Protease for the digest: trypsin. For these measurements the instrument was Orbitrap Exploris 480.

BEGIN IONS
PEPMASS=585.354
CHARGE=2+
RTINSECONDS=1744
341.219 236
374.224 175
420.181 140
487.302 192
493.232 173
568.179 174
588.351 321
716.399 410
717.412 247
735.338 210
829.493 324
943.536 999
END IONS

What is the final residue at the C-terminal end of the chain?
Arginine (R)

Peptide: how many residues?
It contains 10 residues.

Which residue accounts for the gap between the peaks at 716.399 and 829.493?
Measured gap 113.094 versus residue mass 113.084: a match to leucine or isoleucine (L/I).

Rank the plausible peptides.
ILNLQTLQAR - very high

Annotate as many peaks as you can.
943.536 y8 | 716.399 y6 | 829.493 y7 | 588.351 y5 | 341.219 b3 | 487.302 y4